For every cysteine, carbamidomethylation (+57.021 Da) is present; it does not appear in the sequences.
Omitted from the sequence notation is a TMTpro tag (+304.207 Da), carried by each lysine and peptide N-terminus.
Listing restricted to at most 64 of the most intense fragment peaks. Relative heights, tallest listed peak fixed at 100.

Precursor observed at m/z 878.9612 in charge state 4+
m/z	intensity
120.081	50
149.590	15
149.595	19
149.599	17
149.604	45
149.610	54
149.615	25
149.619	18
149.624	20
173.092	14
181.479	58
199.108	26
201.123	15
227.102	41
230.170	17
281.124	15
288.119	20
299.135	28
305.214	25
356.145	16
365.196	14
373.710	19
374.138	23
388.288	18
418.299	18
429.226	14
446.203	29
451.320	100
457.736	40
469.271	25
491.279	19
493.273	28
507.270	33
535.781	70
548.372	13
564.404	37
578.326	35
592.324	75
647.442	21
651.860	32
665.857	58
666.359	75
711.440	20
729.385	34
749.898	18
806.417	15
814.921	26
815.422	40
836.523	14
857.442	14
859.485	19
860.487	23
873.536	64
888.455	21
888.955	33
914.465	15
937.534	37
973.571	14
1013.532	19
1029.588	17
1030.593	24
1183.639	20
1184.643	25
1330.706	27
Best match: GETHQGVGLFPSNFVTADLTAEPEM(+15.99)IK - almost certain
Theoretical neutral mass: 3511.8154 Da | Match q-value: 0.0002 | From protein: Signal transducing adapter molecule 1 (Stam, P70297) | Organism: Mus musculus | Measured neutral mass: 3511.816 Da | Residues whose order the peaks leave open: G1-E2, P11-N13, V15-E22, P23-E24
Assigned peaks:
120.081	50	imm(F)
149.590	15	unknown
149.595	19	unknown
149.599	17	unknown
149.604	45	unknown
149.610	54	unknown
149.615	25	unknown
149.619	18	unknown
149.624	20	unknown
173.092	14	internal TA
181.479	58	unknown
199.108	26	internal EP-CO
201.123	15	internal VT
227.102	41	internal EP
230.170	17	unknown
281.124	15	internal PSN-H2O
288.119	20	internal TAD
299.135	28	internal PSN
305.214	25	cleaved tag
356.145	16	internal EPE
365.196	14	b4++
373.710	19	unknown
374.138	23	internal PEM(+15.99)
388.288	18	unknown
418.299	18	unknown
429.226	14	b5++
446.203	29	internal FPSN
451.320	100	y1
457.736	40	b6++
469.271	25	y5++
491.279	19	b2
493.273	28	unknown
507.270	33	b7++
535.781	70	b8++
548.372	13	unknown
564.404	37	y2
578.326	35	unknown
592.324	75	b3
647.442	21	y3-CH4SO
651.860	32	unknown
665.857	58	b10++
666.359	75	b10++ isotope
711.440	20	y3
729.385	34	b4
749.898	18	unknown
806.417	15	unknown
814.921	26	b13++
815.422	40	b13++ isotope
836.523	14	unknown
857.442	14	b5
859.485	19	unknown
860.487	23	unknown
873.536	64	y5-CH4SO
888.455	21	b14++
888.955	33	b14++ isotope
914.465	15	b6
937.534	37	y5
973.571	14	unknown
1013.532	19	b7
1029.588	17	unknown
1030.593	24	unknown
1183.639	20	b9
1184.643	25	b9 isotope
1330.706	27	b10

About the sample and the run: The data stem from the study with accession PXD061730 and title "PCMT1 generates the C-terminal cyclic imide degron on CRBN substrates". The study's record names Homo sapiens and Mus musculus. Experimental condition: run type: fraction series; material: hippocampus; tmt channels: wild type and Crbn knockout mice (4 each); fraction: 10. Proteins were cut into peptides with trypsin. Instrument: Orbitrap Eclipse, HCD.